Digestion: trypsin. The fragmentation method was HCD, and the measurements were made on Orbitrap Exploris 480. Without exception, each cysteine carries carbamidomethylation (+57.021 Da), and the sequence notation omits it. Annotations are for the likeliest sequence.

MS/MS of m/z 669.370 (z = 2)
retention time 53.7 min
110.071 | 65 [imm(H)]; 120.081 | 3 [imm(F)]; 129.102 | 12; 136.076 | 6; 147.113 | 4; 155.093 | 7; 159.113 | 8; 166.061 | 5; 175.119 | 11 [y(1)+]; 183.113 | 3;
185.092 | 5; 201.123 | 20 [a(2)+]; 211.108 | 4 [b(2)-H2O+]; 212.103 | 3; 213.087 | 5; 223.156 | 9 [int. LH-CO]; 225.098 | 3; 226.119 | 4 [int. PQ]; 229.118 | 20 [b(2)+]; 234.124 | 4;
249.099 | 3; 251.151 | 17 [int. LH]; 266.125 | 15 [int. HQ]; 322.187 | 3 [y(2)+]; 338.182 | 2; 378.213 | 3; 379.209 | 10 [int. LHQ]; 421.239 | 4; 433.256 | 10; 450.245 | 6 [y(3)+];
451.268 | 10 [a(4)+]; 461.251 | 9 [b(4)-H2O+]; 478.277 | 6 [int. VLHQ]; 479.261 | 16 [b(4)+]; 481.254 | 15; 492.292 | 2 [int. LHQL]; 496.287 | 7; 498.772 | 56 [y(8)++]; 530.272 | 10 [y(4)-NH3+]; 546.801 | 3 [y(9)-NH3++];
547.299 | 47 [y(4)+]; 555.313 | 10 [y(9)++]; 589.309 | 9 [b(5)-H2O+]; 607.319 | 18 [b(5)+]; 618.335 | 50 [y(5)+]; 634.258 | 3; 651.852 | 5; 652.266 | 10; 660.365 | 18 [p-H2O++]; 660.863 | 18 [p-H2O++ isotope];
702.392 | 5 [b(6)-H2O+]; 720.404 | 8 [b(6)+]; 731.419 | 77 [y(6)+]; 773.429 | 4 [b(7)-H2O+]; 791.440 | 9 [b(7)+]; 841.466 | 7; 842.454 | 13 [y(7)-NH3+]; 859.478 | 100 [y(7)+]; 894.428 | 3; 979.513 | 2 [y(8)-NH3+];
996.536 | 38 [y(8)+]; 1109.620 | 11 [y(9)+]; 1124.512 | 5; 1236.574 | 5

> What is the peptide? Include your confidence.
  EVLHQLAPQFR, probability 0.99